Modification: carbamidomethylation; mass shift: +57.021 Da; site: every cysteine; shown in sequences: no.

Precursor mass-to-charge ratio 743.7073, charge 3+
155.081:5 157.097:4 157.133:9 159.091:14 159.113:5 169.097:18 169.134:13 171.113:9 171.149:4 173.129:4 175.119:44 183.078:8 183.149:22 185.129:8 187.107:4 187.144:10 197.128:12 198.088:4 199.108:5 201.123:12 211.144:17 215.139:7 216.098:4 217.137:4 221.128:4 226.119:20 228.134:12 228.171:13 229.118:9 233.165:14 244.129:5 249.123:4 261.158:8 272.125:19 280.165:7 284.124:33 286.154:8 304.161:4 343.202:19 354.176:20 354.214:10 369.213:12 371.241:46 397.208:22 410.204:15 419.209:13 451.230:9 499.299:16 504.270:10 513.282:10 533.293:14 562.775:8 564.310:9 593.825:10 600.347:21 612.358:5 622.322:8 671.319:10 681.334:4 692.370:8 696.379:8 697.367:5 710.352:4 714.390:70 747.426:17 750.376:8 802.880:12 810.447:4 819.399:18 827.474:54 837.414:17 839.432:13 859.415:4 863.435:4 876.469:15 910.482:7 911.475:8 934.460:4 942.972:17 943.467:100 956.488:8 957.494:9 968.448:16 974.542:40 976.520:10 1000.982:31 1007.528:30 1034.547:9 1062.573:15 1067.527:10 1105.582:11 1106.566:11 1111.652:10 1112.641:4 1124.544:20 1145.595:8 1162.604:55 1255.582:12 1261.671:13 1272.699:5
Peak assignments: 714.390 = y6 | 1162.604 = y10 | 827.474 = y7 | 371.241 = y3 | 175.119 = y1 | 974.542 = y8 | 284.124 = b3 | 183.149 = internal LP-CO | 397.208 = b4 | 600.347 = y5 | 226.119 = internal QP | 354.176 = internal PGAQ | 1124.544 = b12 | 819.399 = b9-H2O | 169.097 = b2 | 837.414 = b9 | 211.144 = internal LP | 968.448 = b10 | 499.299 = y4 | 233.165 = internal FI-CO | 169.134 = internal PV-CO | 1261.671 = y11 | 197.128 = internal PV | 228.134 = internal IN | 369.213 = a4 | 1255.582 = b13 | 201.123 = internal DL-CO | 1105.582 = y9 | 1067.527 = b11 | 354.214 = y3-NH3 | 229.118 = internal DL | 750.376 = b8 | 622.322 = b7 | 696.379 = y6-H2O | 261.158 = internal FI | 697.367 = y6-NH3 | 155.081 = internal PG | 810.447 = y7-NH3 | 216.098 = internal QS | 198.088 = internal QS-H2O | 157.097 = internal VG
Rank 1: PADLPGAQSMVGMFINTQPVR [0.99]
PTMs: none; Molecular formula: C97H157N27O29S2; Precursor error: -3.6 ppm; Matched intensity: 54%; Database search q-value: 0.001; Order not fixed by the main ion series: P1-A2, P5-A7, P19-V20

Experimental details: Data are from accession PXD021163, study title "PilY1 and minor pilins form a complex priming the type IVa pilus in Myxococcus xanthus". Source organism: Myxococcus xanthus DK 1622. Enzyme used for proteolysis: trypsin. Mass spectrometer used: Q Exactive.